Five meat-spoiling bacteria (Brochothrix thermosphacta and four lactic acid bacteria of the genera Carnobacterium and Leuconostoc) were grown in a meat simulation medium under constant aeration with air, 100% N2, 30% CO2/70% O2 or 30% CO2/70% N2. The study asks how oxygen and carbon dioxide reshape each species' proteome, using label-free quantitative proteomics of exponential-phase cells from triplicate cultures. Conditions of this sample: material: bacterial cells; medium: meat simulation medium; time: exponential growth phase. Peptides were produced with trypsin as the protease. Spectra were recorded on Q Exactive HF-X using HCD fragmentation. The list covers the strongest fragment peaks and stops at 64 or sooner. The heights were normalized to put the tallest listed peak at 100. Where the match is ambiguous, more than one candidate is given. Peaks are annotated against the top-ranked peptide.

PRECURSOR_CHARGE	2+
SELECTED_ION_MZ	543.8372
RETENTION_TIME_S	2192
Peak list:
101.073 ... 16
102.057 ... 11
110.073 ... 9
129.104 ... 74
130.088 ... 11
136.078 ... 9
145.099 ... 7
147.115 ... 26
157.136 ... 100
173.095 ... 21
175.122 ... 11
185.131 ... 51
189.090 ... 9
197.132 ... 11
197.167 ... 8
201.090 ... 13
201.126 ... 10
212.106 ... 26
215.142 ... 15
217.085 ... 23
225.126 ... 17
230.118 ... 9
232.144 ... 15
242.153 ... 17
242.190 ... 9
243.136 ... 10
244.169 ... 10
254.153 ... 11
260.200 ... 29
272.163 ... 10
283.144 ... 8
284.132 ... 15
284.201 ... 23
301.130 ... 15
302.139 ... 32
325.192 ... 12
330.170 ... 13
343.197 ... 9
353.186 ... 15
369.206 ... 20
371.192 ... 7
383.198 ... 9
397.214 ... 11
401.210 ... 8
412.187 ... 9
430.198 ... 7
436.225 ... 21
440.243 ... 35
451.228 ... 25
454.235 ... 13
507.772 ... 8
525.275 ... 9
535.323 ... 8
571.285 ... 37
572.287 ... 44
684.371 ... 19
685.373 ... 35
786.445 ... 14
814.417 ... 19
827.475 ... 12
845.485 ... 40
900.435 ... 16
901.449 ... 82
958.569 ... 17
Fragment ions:
147.115	y1 +K
260.200	y2 +I
845.485	y8
958.569	y9 +L
242.190	b2 +KL
827.475	b8
129.104	y1-18
130.088	y1-17
535.323	parent-17^2+
102.057	immonium E
First choice: KLSGVNVEIK
Est. probability: 90%
Chemical formula: C48H87N13O15 | Precursor mass error: +14.1 ppm | Share of listed intensity explained: 19% | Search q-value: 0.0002 | Protein: Peptide ABC transporter substrate-binding protein (CNY62_04355, A0A1D2LU74) | Location: 422-431 | Organism: Brochothrix thermosphacta | Precursor neutral mass: 1085.660 Da | Order taken from the database: S3-E8